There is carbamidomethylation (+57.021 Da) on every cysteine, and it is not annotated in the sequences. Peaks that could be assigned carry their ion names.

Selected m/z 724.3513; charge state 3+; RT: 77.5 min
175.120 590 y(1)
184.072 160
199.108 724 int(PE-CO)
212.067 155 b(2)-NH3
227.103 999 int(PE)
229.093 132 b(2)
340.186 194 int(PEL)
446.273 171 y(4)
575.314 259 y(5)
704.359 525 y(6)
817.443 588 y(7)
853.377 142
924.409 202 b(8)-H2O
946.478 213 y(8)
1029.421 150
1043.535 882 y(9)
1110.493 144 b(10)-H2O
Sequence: NNLSNHFDSVPELEESLAR
Reliability: confident, 99%
Mods: none | Theoretical neutral mass: 2170.0291 Da | Mass error: +1.4 ppm | Intensity explained: 93% | Cleavages seen: 8 of 18 | Neutral mass: 2170.032 Da | Stretches of unproven order: L3-V10, S16-A18

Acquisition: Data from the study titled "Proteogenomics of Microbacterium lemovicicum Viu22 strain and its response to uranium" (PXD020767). Taxon: Microbacterium sp. LEw-1055. Sample details: strain: Viu22. Digestion of the proteins employed trypsin. The peptides were measured on Q Exactive HF.